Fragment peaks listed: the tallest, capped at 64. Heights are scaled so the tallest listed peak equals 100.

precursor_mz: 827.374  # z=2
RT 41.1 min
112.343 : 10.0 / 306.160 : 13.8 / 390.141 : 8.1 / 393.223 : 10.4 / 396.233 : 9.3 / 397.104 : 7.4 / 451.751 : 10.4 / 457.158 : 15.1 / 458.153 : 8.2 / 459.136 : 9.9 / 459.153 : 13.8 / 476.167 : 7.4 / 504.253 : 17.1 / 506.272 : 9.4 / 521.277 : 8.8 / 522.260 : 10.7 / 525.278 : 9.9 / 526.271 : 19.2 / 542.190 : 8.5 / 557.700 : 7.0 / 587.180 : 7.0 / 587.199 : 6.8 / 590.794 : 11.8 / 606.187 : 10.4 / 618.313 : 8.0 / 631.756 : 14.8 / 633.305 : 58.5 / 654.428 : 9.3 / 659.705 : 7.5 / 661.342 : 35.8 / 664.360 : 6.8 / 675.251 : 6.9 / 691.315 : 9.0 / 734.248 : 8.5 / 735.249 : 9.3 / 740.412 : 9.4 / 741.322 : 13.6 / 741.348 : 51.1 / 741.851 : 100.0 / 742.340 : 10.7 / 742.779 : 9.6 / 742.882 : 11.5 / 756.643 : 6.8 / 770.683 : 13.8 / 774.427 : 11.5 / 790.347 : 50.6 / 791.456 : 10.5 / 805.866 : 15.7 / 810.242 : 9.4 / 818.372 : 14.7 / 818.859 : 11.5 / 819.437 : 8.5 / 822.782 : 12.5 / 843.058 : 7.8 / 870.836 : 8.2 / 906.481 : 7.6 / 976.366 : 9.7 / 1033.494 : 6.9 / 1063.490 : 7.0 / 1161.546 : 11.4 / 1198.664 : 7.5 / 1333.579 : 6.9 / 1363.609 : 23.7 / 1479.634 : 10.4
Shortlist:
- (+57.02)-DTDSEEEIREAFR, probability 80%
- D(+57.02)TDSEEEIREAFR, probability 10%
From protein: Calmodulin-1 (CALM1, P0DP23) | Protein positions: 79-91 | Protein's organism: Homo sapiens
Annotation for the leading candidate:
y3 +AFR	393.223
y4 +E	522.260
y6 +IR	791.456
y6^2	396.233
y8^2 +EE	525.278
y10^2 +SE	633.305
y12^2 +TD	741.348
b4	476.167
b6 +EE	734.248
b8 +EI	976.366
b12	1479.634
y4-18	504.253
y5-17	661.342
y6-17	774.427
y7-18^2	451.751
y9-17	1161.546
y11-17	1363.609
b4-18	458.153
b5-18	587.199
precursor-18^2	818.372
precursor-17^2	818.859

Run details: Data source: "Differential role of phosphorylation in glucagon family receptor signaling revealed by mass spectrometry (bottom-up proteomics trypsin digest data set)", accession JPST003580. Sample species: Homo sapiens. The sample: strain: FreeStyle 293-F; material: cells; treatment: vehicle (DMSO); time: 10 min. The protease used was trypsin.